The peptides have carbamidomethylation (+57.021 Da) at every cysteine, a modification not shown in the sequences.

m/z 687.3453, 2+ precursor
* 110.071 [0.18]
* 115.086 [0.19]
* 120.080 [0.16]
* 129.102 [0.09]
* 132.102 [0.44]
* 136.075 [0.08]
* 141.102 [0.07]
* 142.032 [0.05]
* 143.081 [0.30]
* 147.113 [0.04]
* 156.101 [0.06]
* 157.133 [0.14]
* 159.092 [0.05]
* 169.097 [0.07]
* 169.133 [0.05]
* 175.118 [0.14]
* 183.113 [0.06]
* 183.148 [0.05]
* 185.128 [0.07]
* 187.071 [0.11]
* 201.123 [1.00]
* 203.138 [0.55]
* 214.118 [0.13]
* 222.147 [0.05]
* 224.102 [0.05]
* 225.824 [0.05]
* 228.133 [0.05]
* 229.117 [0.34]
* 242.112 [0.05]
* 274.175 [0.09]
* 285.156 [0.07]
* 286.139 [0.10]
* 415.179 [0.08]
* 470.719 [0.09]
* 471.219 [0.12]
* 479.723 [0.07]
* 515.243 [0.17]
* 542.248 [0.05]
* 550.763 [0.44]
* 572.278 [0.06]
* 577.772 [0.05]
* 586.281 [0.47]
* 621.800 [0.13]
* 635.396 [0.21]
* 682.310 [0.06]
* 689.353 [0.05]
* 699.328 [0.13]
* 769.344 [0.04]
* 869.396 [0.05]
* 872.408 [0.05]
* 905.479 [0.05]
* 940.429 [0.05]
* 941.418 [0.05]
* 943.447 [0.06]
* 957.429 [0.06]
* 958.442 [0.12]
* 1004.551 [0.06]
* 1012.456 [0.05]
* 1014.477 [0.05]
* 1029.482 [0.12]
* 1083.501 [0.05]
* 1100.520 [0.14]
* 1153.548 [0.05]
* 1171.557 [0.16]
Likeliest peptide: DIGEGNLSTAAAAAL
Posterior probability: 99%
PTMs: none
Chemical formula: C57H96N16O23
Precursor mass error: -5.4 ppm
Explained intensity: 54%
Backbone bonds with an ion: 9 of 14
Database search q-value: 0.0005
Termini: one end was not made by the enzyme
Residues the ladder does not order: D1-I2, G5-L7, S8-A10
Annotation: 201.12 a2; 203.14 y2; 132.10 y1; 229.12 b2; 143.08 int(AA); 115.09 int(AA-28); 1171.56 b13; 1100.52 b12; 214.12 int(AAA); 699.33 b7; 1029.48 b11; 958.44 b10; 187.07 int(GE); 286.14 b3; 274.18 y3; 415.18 b4; 185.13 y2-18; 285.16 int(GNL); 940.43 b10-18; 1083.50 b12-17; 869.40 b9-18; 1153.55 b13-18; 1012.46 b11-17; 228.13 int(NL); 941.42 b10-17

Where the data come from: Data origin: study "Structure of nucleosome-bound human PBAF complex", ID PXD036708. Taxonomy: Homo sapiens. Structural study of the recombinant 13-subunit human PBAF chromatin remodeling complex bound to an in vitro acetylated nucleosome in the ADP-BeF3 state. Cross-linking mass spectrometry of the PBAF-nucleosome complex supported cryo-EM model building; the three runs are repeat injections of one cross-linked sample. Sample conditions: strain: Expi293F; material: purified recombinant PBAF complex bound to acetylated nucleosome; treatment: DSS cross-linking with ADP-BeF3. Digestion of the proteins employed trypsin. Recorded with HCD fragmentation (instrument: Q Exactive).